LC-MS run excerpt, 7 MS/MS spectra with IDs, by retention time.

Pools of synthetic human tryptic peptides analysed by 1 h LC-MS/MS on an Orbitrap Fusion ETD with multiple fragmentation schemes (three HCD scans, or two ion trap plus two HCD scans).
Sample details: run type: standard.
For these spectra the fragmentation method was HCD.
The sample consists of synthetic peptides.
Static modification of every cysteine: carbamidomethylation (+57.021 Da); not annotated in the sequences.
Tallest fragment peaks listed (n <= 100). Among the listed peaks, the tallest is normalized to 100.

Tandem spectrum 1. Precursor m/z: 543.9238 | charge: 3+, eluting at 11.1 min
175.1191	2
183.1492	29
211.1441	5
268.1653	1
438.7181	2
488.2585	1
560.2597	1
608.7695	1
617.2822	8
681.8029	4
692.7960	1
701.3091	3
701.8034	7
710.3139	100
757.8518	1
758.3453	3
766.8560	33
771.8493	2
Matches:
1. PIGENNENEQSSRR - 99%
Modified residues: none | Neutral mass: 1628.750 Da | Residues the ladder does not order: N6-E7, N8-R13
Labelled peaks:
175.1191: y1
183.1492: a2
211.1441: b2
268.1653: b3
438.7181: y7(2+)
488.2585: y4-17
560.2597: y9(2+)
608.7695: y10-17(2+)
617.2822: y10(2+)
681.8029: y11(2+)
701.3091: y12-18(2+)
701.8034: y12-17(2+)
710.3139: y12(2+)
757.8518: y13-18(2+)
758.3453: y13-17(2+)
766.8560: y13(2+)

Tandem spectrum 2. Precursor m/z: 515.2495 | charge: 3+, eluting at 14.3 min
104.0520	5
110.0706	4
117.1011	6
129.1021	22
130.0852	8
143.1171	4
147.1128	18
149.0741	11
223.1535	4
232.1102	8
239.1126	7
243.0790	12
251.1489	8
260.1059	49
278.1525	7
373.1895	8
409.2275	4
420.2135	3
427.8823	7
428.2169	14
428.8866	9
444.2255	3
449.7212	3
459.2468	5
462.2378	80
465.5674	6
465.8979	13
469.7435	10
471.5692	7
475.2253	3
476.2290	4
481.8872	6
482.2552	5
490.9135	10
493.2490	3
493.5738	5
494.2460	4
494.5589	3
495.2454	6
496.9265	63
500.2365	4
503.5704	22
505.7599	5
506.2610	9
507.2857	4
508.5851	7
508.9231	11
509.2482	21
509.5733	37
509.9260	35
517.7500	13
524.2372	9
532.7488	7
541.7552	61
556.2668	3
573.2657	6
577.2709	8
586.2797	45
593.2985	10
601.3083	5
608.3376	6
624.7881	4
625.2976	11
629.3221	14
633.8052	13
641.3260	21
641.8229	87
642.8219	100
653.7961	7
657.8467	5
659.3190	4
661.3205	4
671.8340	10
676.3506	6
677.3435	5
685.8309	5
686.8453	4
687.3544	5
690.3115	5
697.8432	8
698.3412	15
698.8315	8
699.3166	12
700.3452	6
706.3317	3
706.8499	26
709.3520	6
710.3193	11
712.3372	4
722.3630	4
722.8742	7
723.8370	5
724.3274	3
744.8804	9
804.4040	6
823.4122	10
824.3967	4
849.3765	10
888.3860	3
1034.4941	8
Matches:
1. MQLHGKGSQDPSMK - 99%
Modified residues: none | Neutral mass: 1542.727 Da | Residues the ladder does not order: G5-K6, G7-S8, Q9-D10, P11-S12
Labelled peaks:
104.0520: imm. M
110.0706: imm. H
129.1021: y1-18
130.0852: y1-17
147.1128: y1
223.1535: internal LH-28
232.1102: a2
243.0790: b2-17
251.1489: internal LH
260.1059: b2
278.1525: y2
373.1895: b3
420.2135: b8(2+)
428.8866: y12(3+)
444.2255: y4-18
462.2378: y4
471.5692: y13(3+)
509.2482: prec-18(3+)
509.5733: prec-17(3+)
517.7500: y10(2+)
532.7488: b10-18(2+)
541.7552: b10(2+)
586.2797: y11(2+)
624.7881: b12-18(2+)
642.8219: y12(2+)
690.3115: b13-18(2+)
697.8432: y13-18(2+)
698.3412: y13-17(2+)
699.3166: b13(2+)
706.8499: y13(2+)
849.3765: y8
1034.4941: y10

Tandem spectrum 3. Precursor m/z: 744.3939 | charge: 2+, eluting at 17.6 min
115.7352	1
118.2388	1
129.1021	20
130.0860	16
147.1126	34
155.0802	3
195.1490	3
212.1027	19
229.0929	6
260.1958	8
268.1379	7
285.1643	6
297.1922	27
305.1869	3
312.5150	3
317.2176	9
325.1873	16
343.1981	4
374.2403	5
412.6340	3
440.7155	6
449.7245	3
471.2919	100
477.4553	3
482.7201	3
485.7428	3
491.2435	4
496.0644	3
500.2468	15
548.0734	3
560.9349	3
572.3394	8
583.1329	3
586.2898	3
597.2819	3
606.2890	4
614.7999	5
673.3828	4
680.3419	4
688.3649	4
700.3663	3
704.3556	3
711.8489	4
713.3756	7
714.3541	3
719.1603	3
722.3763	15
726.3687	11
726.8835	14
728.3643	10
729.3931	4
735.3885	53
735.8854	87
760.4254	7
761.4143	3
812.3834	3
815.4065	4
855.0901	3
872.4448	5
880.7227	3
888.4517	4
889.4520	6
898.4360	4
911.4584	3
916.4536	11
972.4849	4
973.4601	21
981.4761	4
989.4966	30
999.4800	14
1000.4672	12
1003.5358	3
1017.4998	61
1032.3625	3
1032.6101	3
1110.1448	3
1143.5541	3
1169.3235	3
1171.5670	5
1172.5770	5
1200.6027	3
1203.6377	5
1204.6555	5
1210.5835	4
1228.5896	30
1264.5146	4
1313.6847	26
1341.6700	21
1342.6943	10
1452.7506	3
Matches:
1. QRLSNESTTPGGIK - 99%
Modified residues: none | Neutral mass: 1486.773 Da | Residues the ladder does not order: Q1-R2, L3-N5
Labelled peaks:
129.1021: y1-18
130.0860: y1-17
147.1126: y1
155.0802: internal PG
212.1027: internal PGG
260.1958: y2
268.1379: b2-17
285.1643: b2
317.2176: y3
325.1873: internal PGGI
374.2403: y4
449.7245: b8-18(2+)
471.2919: y5
500.2468: b9-18(2+)
572.3394: y6
586.2898: b11(2+)
606.2890: b12-17(2+)
614.7999: b12(2+)
673.3828: y7
728.3643: b6
735.3885: prec-18(2+)
735.8854: prec-17(2+)
760.4254: y8
815.4065: b7
872.4448: y9-17
888.4517: a8
889.4520: y9
898.4360: b8-18
916.4536: b8
989.4966: a9
999.4800: b9-18
1000.4672: b9-17
1017.4998: b9
1171.5670: b11
1172.5770: b11 isotope
1200.6027: a12
1203.6377: y12
1210.5835: b12-18
1228.5896: b12
1313.6847: a13
1341.6700: b13
1342.6943: y13-17

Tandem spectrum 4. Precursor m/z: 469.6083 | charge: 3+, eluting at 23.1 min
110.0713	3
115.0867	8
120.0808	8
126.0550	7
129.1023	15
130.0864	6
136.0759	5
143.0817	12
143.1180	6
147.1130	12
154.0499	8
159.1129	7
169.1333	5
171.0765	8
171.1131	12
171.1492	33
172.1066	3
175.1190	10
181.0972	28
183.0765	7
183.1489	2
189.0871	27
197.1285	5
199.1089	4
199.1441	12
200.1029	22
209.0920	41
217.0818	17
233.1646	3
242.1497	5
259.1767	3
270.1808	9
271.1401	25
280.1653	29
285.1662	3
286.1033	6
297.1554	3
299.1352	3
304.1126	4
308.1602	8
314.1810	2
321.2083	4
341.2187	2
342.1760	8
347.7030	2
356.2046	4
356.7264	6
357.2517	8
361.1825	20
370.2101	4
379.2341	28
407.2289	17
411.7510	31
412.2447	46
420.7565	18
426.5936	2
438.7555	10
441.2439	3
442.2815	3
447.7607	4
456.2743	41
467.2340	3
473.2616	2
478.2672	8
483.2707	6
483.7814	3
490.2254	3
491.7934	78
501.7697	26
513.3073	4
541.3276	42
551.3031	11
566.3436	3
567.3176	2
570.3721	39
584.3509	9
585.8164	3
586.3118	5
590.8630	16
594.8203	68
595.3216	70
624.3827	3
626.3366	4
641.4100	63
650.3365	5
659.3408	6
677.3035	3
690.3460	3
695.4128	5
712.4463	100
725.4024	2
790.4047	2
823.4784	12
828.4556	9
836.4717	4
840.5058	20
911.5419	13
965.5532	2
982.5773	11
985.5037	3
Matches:
1. EPVVAAQAAGRPLK - 99%
Modified residues: none | Neutral mass: 1405.803 Da | Residues the ladder does not order: G10-R11, P12-L13
Labelled peaks:
115.0867: internal AA-28
129.1023: y1-18
130.0864: y1-17
143.0817: internal AA
143.1180: internal VA-28
147.1130: y1
169.1333: internal PV-28
171.1131: internal VA
171.1492: internal VV-28
172.1066: internal AQ-28
197.1285: internal PV
199.1089: a2
199.1441: internal VV
200.1029: internal AQ
209.0920: b2-18
242.1497: internal VAA
270.1808: internal VVA
271.1401: internal AAQ
285.1662: internal AGR
308.1602: b3-18
321.2083: y6(2+)
341.2187: internal VVAA
342.1760: internal AAQA
356.2046: internal AAGR
356.7264: y7(2+)
357.2517: y3
370.2101: internal VAAQ
407.2289: b4-18
412.2447: y8-17(2+)
420.7565: y8(2+)
426.5936: y13(3+)
447.7607: y9-17(2+)
456.2743: y9(2+)
478.2672: b5-18
491.7934: y10(2+)
541.3276: y11(2+)
567.3176: b6
570.3721: y5
590.8630: y12(2+)
624.3827: y6-17
641.4100: y6
712.4463: y7
823.4784: y8-17
840.5058: y8
911.5419: y9
965.5532: y10-17
982.5773: y10

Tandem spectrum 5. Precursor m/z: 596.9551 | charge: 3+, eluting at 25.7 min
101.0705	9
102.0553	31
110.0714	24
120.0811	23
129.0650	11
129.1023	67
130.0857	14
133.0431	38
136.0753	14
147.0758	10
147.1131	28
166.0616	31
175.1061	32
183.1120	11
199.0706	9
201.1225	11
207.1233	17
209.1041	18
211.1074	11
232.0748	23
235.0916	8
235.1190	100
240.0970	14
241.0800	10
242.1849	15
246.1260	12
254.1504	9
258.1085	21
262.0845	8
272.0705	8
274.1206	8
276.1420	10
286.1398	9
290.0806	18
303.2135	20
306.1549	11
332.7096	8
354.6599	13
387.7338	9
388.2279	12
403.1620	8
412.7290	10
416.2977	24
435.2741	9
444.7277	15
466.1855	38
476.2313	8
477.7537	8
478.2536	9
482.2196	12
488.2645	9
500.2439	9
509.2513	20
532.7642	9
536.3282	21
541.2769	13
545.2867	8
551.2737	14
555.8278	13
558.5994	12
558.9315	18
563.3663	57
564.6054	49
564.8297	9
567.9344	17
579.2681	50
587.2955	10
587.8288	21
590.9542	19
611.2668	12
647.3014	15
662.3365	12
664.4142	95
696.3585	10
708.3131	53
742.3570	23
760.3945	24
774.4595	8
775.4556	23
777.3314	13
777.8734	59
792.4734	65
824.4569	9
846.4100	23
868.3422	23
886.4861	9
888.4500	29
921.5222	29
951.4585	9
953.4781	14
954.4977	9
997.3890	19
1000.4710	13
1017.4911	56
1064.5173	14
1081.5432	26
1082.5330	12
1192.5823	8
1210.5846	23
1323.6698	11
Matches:
1. PHACIECEQTFLRK - 99%
Modified residues: only the fixed ones | Neutral mass: 1787.843 Da | Residues the ladder does not order: none
Labelled peaks:
101.0705: imm. Q
102.0553: imm. E
110.0714: imm. H
120.0811: imm. F
129.1023: y1-18
130.0857: y1-17
133.0431: imm. C(cam)
147.1131: y1
207.1233: a2
209.1041: internal HA
232.0748: internal AC
235.1190: b2
240.0970: internal EQ-18
246.1260: internal CI-28
258.1085: internal EQ
262.0845: internal EC-28
272.0705: internal EC-18
274.1206: internal CI
290.0806: internal EC
303.2135: y2
306.1549: b3
332.7096: y5(2+)
354.6599: b6(2+)
387.7338: y6-18(2+)
388.2279: y6-17(2+)
403.1620: internal CIE
416.2977: y3
466.1855: b4
482.2196: internal HACI
532.7642: y8-17(2+)
541.2769: y8(2+)
551.2737: a5
563.3663: y4
564.6054: y13(3+)
579.2681: b5
590.9542: prec-18(3+)
662.3365: y10(2+)
664.4142: y5
708.3131: b6
742.3570: y11(2+)
774.4595: y6-18
777.8734: y12(2+)
792.4734: y6
846.4100: y13(2+)
868.3422: b7
921.5222: y7
997.3890: b8
1064.5173: y8-17
1081.5432: y8
1192.5823: y9-18
1210.5846: y9
1323.6698: y10

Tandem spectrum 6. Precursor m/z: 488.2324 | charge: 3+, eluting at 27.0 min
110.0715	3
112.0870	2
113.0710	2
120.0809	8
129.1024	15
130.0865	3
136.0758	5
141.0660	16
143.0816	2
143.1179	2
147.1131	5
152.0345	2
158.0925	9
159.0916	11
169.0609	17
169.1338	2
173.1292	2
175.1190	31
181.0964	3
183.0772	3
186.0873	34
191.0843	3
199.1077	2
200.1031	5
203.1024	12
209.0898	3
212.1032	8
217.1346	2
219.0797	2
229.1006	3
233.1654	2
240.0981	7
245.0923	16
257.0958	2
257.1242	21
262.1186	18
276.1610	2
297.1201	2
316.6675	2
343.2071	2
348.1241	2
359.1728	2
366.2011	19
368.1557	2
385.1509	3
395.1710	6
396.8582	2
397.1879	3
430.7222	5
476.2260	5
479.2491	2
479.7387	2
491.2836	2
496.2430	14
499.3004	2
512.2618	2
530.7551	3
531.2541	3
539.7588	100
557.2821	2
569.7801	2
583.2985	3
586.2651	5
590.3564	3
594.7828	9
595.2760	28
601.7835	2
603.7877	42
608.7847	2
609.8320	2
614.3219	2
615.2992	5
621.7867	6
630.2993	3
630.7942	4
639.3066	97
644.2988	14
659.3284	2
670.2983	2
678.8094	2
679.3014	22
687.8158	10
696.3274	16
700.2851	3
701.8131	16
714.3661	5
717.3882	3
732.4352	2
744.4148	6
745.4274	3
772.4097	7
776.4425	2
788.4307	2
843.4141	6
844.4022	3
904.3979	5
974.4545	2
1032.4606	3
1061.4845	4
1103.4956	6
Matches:
1. ANAQSMEVRWDR - 99%
Modified residues: none | Neutral mass: 1461.675 Da | Residues the ladder does not order: W10-D11
Labelled peaks:
112.0870: imm. R-17
158.0925: a2
159.0916: imm. W
169.0609: b2-17
175.1190: y1
186.0873: b2
191.0843: internal SM-28
200.1031: internal AQ
219.0797: internal SM
240.0981: b3-17
257.1242: b3
316.6675: y4(2+)
348.1241: internal SME
366.2011: y5(2+)
368.1557: b4-17
430.7222: y6(2+)
476.2260: y3
496.2430: y7(2+)
530.7551: y8-18(2+)
531.2541: y8-18(2+) isotope
539.7588: y8(2+)
557.2821: internal VRWD
594.7828: y9-18(2+)
595.2760: y9-17(2+)
603.7877: y9(2+)
614.3219: y4-18
615.2992: y4-17
630.2993: y10-18(2+)
630.7942: y10-17(2+)
639.3066: y10(2+)
687.8158: y11-17(2+)
696.3274: y11(2+)
714.3661: y5-17
843.4141: y6-17
974.4545: y7-17
1061.4845: y8-17

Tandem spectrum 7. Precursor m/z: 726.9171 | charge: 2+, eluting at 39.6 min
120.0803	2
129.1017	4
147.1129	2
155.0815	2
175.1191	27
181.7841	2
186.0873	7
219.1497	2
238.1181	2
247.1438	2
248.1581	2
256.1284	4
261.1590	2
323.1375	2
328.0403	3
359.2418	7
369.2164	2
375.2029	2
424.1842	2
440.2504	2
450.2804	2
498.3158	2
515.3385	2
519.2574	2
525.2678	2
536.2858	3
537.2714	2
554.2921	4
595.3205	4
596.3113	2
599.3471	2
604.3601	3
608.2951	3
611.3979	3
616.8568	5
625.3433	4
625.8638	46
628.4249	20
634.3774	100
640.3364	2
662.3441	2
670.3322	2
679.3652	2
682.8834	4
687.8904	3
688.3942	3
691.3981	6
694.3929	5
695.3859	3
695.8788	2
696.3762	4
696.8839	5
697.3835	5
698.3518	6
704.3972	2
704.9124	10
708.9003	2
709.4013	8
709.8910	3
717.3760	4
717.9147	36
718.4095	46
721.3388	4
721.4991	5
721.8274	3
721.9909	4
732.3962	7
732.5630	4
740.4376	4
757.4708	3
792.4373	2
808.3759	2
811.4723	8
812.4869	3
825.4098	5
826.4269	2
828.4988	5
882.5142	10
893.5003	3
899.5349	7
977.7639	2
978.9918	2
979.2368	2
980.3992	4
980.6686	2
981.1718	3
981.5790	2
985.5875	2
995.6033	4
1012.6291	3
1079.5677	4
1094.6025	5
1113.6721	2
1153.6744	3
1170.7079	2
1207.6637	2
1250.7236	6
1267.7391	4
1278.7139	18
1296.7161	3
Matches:
1. ANPGTLAAEIRALR - 99%
Modified residues: none | Neutral mass: 1451.820 Da | Residues the ladder does not order: A12-L13
Labelled peaks:
155.0815: internal PG
175.1191: y1
186.0873: b2
238.1181: internal PGT-18
256.1284: internal PGT
323.1375: b4-17
359.2418: y3
424.1842: b5-17
440.2504: internal PGTLA
450.2804: y8(2+)
498.3158: y4-17
515.3385: y4
536.2858: b6-18
537.2714: b6-17
554.2921: b6
608.2951: b7-17
611.3979: y5-17
625.8638: y12-17(2+)
628.4249: y5
634.3774: y12(2+)
682.8834: y13-17(2+)
691.3981: y13(2+)
696.3762: b8
717.9147: prec-18(2+)
718.4095: prec-17(2+)
740.4376: y6-17
757.4708: y6
808.3759: b9-17
811.4723: y7-17
825.4098: b9
828.4988: y7
882.5142: y8-17
899.5349: y8
995.6033: y9-17
1012.6291: y9
1094.6025: b11
1113.6721: y10
1153.6744: y11-17
1170.7079: y11
1250.7236: y12-17
1267.7391: y12
1278.7139: b13